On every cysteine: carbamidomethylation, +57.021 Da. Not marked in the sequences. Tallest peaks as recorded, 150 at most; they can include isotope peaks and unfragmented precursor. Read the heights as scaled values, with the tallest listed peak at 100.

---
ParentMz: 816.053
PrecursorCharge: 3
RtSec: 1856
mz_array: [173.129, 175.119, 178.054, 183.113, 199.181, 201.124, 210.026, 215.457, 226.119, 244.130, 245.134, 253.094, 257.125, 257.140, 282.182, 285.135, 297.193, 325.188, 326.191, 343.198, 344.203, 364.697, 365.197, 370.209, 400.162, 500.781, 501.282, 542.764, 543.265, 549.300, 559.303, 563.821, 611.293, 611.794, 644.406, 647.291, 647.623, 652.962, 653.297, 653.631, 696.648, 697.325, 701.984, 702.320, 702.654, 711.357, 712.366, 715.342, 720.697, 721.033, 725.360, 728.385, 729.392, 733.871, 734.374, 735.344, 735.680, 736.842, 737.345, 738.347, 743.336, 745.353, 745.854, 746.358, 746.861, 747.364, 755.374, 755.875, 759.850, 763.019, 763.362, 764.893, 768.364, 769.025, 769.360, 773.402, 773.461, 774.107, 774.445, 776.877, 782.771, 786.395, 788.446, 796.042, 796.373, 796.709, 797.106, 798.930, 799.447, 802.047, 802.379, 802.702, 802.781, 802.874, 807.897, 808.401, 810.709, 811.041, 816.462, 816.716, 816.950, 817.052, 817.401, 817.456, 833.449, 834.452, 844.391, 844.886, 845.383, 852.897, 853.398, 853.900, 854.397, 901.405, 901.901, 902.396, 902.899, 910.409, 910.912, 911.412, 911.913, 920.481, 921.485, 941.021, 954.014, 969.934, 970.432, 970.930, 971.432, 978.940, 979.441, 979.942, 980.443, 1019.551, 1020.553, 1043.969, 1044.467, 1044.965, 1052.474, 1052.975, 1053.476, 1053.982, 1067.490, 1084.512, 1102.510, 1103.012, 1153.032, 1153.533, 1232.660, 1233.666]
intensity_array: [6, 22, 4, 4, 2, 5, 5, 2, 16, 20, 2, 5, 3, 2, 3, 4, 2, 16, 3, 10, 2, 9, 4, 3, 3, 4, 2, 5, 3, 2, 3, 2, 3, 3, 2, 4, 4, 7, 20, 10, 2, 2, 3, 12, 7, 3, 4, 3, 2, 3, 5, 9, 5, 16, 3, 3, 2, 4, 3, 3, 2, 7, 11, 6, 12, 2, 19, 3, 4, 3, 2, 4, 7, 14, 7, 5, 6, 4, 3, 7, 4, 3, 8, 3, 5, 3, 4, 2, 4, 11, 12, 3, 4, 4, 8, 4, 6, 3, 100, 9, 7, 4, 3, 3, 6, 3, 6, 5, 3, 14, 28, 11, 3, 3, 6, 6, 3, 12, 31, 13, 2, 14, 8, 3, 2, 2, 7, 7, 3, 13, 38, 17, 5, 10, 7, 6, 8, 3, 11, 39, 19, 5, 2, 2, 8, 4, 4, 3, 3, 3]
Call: (+43.01)-VTVFHDTNPGNHGPSDSFYRR
How sure: strong, 85%
Lower-ranked matches: n/a
Mods: carbamylation on the N-terminus
Theoretical neutral mass: 2445.1210 Da
Intensity explained: 31%
Bonds covered: 10 of 20
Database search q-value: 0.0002
Protein's organism: Candidatus Nitrospira
Residues the ladder does not order: V1-T2, T7-N8, P9-N11, G13-D16, S17-R20
Peak assignments: 175.12 y1, 226.12 b2-H2O, 244.13 b2, 245.13 b2 M+1, 325.19 b3-H2O, 326.19 b3-H2O M+1, 343.20 b3, 344.20 b3 M+1, 364.70 y5²⁺, 365.20 y5²⁺ M+1, 400.16 FHD internal, 542.76 y9²⁺, 543.27 y9²⁺ M+1, 611.29 y10²⁺, 611.79 y10²⁺ M+1, 701.98 y18³⁺, 711.36 y5-NH3, 728.39 y5, 729.39 y5 M+1, 736.84 y13-NH3²⁺, 737.35 y13-NH3²⁺ M+1, 745.35 y13²⁺, 745.85 y13²⁺ M+1, 746.36 y13²⁺ M+2, 844.39 y15-NH3²⁺, 844.89 y15-NH3²⁺ M+1, 845.38 y15-NH3²⁺ M+2, 852.90 y15²⁺, 853.40 y15²⁺ M+1, 853.90 y15²⁺ M+2, 854.40 y15²⁺ M+3, 901.41 y16-H2O²⁺, 901.90 y16-NH3²⁺, 902.40 y16-NH3²⁺ M+1, 902.90 y16-NH3²⁺ M+2, 910.41 y16²⁺, 969.93 y17-H2O²⁺, 970.43 y17-NH3²⁺, 970.93 y17-NH3²⁺ M+1, 971.43 y17-NH3²⁺ M+2, 978.94 y17²⁺, 1043.97 y18-NH3²⁺, 1044.47 y18-NH3²⁺ M+1, 1044.97 y18-NH3²⁺ M+2, 1052.47 y18²⁺, 1067.49 y9-NH3, 1084.51 y9

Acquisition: The specimen is from Candidatus Nitrospira inopinata. Digest: trypsin. Setup: Q Exactive HF, HCD.